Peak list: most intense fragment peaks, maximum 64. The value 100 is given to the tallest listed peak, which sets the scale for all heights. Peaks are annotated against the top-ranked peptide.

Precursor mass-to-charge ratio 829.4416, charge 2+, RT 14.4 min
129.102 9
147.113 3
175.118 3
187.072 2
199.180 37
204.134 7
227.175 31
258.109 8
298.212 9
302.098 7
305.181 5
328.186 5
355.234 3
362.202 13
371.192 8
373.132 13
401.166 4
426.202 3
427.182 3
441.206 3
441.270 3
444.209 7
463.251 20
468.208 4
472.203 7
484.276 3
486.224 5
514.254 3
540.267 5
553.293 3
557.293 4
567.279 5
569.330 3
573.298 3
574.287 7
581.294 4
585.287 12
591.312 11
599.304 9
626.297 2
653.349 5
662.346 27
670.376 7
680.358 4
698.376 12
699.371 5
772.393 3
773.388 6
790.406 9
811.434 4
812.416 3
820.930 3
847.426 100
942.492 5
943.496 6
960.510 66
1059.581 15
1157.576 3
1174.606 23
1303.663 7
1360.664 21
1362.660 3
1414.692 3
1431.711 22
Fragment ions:
147.113,y(1) +K
204.134,y(2) +G
305.181,y(3) +T
362.202,y(4) +G
463.251,y(5) +T
591.312,y(6) +Q
662.346,y(7) +A
790.406,y(8) +Q
847.426,y(9) +G
960.510,y(10) +L
1059.581,y(11) +V
1174.606,y(12) +D
1360.664,y(14) +GE
1431.711,y(15) +A
227.175,b(2) +LL
298.212,b(3) +A
355.234,b(4) +G
484.276,b(5) +E
599.304,b(6) +D
698.376,b(7) +V
129.102,y(1)-H2O
573.298,y(6)-H2O
574.287,y(6)-NH3
772.393,y(8)-H2O
942.492,y(10)-H2O
1157.576,y(12)-NH3
1414.692,y(15)-NH3
581.294,b(6)-H2O
680.358,b(7)-H2O
199.180,a(2)
670.376,a(7)
820.930,parent-NH3^2+
187.072,internal GE
258.109,internal AGE
302.098,internal GED
328.186,internal DVL
371.192,internal LAGE
401.166,internal GEDV
943.496,y(10)-H2O iso1
Match: LLAGEDVLGQAQTGTGK (confidence 99%)
PTMs: none
Chemical formula: C70H120N20O26
Calculated mass: 1656.8683 Da
Mass error: +0.2 ppm
Intensity explained: 81%
Bond coverage: 15 of 16
Residues the ladder does not order: none

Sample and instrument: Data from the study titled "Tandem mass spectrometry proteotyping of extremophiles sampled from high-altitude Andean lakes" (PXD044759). Sample conditions: organism: unclassified Chromatiaceae bacterium; strain: isolate SS13; material: cells. Digest: trypsin. Instrument for these spectra: Q Exactive HF.